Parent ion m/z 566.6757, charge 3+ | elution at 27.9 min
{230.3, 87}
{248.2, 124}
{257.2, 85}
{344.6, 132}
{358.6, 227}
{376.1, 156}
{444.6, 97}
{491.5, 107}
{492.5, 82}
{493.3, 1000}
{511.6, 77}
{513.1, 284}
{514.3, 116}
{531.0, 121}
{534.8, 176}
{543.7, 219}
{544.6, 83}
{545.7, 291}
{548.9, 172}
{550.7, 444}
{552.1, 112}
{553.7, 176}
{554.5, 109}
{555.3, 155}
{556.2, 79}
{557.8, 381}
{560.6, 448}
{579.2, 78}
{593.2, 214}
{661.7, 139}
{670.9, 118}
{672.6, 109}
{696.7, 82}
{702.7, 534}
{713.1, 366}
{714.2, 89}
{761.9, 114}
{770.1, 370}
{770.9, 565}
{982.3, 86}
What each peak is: 376.1 (y1) | 513.1 (y2) | 257.2 (y2++) | 713.1 (y4) | 982.3 (y7) | 491.5 (y7++) | 358.6 (b2++) | 493.3 (b5++) | 543.7 (b6++) | 593.2 (b7++) | 661.7 (b8++) | 534.8 (b6-H2O++) | 560.6 (p-H2O+++) | 514.3 (y2 iso1) | 714.2 (y4 iso1)
Possible peptides:
#1 [TMT6plex]-K[TMT6plex]EPGDTVHK[TMT6plex] (0.99)
Mods: a TMT 6/10/11-plex tag on the N-terminus, a TMT 6/10/11-plex tag on K1 and a TMT 6/10/11-plex tag on K9; Elemental formula: C67[13C]12H131N16[15N]3O21; Theoretical neutral mass: 1697.0081 Da; Share of listed intensity explained: 44%; Bond coverage: 5 of 8; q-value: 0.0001; Residues whose order the peaks leave open: K1-E2, P3-D5

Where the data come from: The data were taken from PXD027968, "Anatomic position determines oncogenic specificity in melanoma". The analysed material came from Homo sapiens. Sample details: strain: WM3918; material: melanoma cells; genotype: CRKL overexpression; extract: anti-V5 immunoprecipitation; multiplexed groups: V5-tagged CRKL bait (6 replicates) and untagged CRKL control (5 replicates). The protease here was trypsin. Tandem mass spectra were obtained on Orbitrap Fusion Lumos by means of CID fragmentation. Expect fragment mass errors of up to 0.5 m/z.